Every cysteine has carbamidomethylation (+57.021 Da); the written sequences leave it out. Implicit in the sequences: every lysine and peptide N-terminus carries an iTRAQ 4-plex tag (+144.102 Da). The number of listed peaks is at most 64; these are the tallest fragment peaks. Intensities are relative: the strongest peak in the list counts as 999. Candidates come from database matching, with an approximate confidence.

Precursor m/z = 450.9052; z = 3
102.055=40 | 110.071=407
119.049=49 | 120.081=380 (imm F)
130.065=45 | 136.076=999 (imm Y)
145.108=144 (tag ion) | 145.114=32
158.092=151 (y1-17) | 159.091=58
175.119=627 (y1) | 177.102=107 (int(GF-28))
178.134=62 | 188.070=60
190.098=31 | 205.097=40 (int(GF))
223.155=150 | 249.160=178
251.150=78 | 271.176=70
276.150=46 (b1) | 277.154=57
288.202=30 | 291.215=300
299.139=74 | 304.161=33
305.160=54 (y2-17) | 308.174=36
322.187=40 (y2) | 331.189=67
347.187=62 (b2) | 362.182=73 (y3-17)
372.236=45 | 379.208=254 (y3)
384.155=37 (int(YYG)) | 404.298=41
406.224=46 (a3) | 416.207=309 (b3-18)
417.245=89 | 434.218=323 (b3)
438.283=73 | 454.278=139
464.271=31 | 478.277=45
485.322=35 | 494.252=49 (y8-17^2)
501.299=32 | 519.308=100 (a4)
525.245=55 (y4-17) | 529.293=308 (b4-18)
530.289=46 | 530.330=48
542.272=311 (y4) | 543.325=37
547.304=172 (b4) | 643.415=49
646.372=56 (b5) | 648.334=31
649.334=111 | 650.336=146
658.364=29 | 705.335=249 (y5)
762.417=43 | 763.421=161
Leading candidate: MASLVYYGFR
Probability: 99%
Close rivals: none close
Modified residues: only the fixed ones; Elemental formula: C61[13C]3H95N14[15N]O15S; Precursor mass error: +1.0 ppm; Explained intensity: 62%; Cleavages seen: 9 of 9; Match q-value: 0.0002; Taxon: Mus musculus; Neutral mass: 1349.694 Da; Residues whose order the peaks leave open: none

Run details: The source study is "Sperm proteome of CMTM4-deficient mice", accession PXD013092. The sample derives from Mus musculus. Recorded for this sample: material: sperm; itraq mix: Cmtm4 knockout and wild type. Proteins were proteolysed with trypsin. Instrument: Q Exactive.